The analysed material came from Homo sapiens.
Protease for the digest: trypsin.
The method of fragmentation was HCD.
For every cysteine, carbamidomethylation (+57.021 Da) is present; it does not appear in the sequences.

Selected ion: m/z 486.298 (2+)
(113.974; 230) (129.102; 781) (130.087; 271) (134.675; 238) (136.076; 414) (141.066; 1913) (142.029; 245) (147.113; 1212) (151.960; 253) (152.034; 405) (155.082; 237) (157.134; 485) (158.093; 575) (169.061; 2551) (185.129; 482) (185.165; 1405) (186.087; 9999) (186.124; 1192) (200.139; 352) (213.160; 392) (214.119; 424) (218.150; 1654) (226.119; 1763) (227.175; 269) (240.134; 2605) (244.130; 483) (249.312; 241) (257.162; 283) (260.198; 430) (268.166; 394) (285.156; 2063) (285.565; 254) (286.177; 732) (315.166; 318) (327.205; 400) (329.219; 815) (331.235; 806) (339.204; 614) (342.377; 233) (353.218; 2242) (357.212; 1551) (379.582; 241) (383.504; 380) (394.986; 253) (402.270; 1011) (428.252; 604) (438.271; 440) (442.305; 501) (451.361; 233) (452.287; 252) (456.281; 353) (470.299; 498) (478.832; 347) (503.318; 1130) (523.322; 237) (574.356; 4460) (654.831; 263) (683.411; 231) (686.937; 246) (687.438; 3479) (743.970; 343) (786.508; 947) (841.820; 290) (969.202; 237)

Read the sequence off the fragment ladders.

Precursor at m/z 486.298 and 2+, hence neutral mass 970.581 Da.

y ladder as read from the C-terminus, with water plus a proton (19.018) as the base:
y1 147.113: +128.095 = K
y2 218.150: +71.037 = A
y3 331.235: +113.085 = L/I
y4 402.270: +71.035 = A
y5 503.318: +101.048 = T
y6 574.356: +71.038 = A
y7 687.438: +113.082 = L/I
y8 786.508: +99.070 = V
Step from the final y ion to the whole peptide (MH+): 185.08 = a gap that may be A + N, or G + Q (this step gives no order)

Beginning at a proton (1.007), read the b ions from the N-terminus:
b2 186.087: +185.080 = a gap that may be A + N, or G + Q (this step gives no order)
b3 285.156: +99.069 = V

These steps get as far as [185.080 Da]VLATALAK, leaving the gaps open. Any L could be I.

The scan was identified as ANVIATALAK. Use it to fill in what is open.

185.080 = AN (calculated 185.080)
Calculated mass 970.581 Da; observed 970.581 Da.

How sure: high
Annotation:
186.09,b2
574.36,y6
687.44,y7
169.06,b2-NH3
285.16,b3
226.12,internal ATA-H2O
218.15,y2
357.21,internal IATA
185.17,internal VI-CO
147.11,y1
186.12,internal NV-CO
503.32,y5
402.27,y4
786.51,y8
331.24,y3
129.10,y1-H2O
286.18,internal IAT
158.09,a2
157.13,internal IA-CO
244.13,internal ATA
185.13,internal IA
214.12,internal NV
327.21,internal NVI
268.17,internal IAT-H2O
213.16,internal VI
200.14,y2-H2O
257.16,a3
130.09,y1-NH3